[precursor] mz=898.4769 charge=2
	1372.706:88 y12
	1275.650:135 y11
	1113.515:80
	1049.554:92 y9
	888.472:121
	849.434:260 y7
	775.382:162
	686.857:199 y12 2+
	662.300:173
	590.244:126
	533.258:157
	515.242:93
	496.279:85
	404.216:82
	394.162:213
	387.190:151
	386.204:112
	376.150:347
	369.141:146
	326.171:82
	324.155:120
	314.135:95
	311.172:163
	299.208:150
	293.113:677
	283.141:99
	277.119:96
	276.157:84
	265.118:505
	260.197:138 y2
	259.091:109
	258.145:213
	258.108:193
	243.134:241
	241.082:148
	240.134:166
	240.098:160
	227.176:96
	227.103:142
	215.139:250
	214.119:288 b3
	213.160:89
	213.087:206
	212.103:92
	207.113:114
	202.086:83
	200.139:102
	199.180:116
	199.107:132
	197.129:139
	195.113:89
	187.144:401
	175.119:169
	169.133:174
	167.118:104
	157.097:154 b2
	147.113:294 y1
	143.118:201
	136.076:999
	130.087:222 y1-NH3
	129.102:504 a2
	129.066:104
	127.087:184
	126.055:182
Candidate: VGGIPPPESLPSFEEIK
Confidence: firm, 99%
Mods: none | Intensity explained: 20% | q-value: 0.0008 | Neutral mass: 1794.939 Da

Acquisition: Proteins were digested with trypsin. Fragment ions were generated by HCD.